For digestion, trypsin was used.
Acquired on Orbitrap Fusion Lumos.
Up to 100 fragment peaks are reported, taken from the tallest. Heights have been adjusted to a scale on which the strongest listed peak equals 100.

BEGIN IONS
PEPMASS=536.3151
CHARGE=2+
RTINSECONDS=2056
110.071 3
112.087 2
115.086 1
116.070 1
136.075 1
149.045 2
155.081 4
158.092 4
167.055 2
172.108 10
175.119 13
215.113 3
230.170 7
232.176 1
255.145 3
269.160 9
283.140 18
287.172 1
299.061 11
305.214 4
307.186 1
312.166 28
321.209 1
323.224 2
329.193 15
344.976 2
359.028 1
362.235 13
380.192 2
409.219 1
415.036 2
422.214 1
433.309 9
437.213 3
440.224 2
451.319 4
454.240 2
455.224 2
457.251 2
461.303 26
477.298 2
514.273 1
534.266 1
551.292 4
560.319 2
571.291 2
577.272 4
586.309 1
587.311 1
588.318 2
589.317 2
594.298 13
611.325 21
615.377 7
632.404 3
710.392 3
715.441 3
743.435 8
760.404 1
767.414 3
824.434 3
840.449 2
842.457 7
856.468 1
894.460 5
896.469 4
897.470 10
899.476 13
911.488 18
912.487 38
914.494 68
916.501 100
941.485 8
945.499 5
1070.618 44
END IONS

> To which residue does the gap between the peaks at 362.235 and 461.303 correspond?
The gap is 99.068, which matches valine (V), residue mass 99.068.

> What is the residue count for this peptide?
It contains 8 residues.

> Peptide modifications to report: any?
Yes: a TMTpro tag on the N-terminus.

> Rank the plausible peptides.
[+304.2071]-GVPGQPGR
Confidence in the match: 99%
Other possibilities: nothing close

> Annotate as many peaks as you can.
312.166: y3-NH3
461.303: b2
611.325: y6
283.140: internal PGQ
329.193: y3
594.298: y6-NH3
175.119: y1
362.235: b1
433.309: a2
743.435: b5
615.377: b4
305.214: tag ion
158.092: y1-NH3
715.441: a5
215.113: y2-NH3
710.392: y7
437.213: internal PGQPG
457.251: y4
112.087: imm. R-NH3
380.192: internal PGQP
440.224: y4-NH3
514.273: y5